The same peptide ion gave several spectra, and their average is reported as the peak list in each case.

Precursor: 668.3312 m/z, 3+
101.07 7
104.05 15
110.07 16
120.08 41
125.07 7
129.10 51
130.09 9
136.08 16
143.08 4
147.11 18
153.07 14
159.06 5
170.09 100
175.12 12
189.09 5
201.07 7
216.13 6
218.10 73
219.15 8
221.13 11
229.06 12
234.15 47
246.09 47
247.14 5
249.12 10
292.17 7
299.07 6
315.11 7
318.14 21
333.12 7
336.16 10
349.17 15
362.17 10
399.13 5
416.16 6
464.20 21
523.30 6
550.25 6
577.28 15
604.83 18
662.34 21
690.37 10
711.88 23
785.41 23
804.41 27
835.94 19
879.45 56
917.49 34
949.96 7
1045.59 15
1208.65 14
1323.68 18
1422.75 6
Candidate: NMSTFVDYKINLIDDSK
How sure: near certain, 99%
Molecular formula: C88H139N21O30S
Theoretical neutral mass: 2001.9717 Da
Explained intensity: 80%
Cleavages seen: 15 of 16
Order taken from the database: N1-M2
Assigned peaks: 147.11 is y1 +K; 234.15 is y2 +S; 349.17 is y3 +D; 464.20 is y4 +D; 577.28 is y5 +I; 690.37 is y6 +L; 804.41 is y7 +N; 917.49 is y8 +I; 1045.59 is y9 +K; 523.30 is y9++; 1208.65 is y10 +Y; 604.83 is y10++; 1323.68 is y11 +D; 662.34 is y11++; 1422.75 is y12 +V; 711.88 is y12++; 785.41 is y13++ +F; 835.94 is y14++ +T; 879.45 is y15++ +S; 246.09 is b2 +NM; 333.12 is b3 +S; 129.10 is y1-H2O; 130.09 is y1-NH3; 216.13 is y2-H2O; 229.06 is b2-NH3; 315.11 is b3-H2O; 416.16 is b4-H2O; 218.10 is a2; 189.09 is internal ST; 219.15 is internal FV-CO; 221.13 is internal TF-CO; 247.14 is internal FV; 249.12 is internal TF; 292.17 is internal YK; 318.14 is internal STF-H2O; 336.16 is internal STF; 362.17 is internal FVD; 104.05 is immonium M; 120.08 is immonium F; 136.08 is immonium Y

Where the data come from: This sample is of Escherichia coli origin. The peptide ions were fragmented by HCD.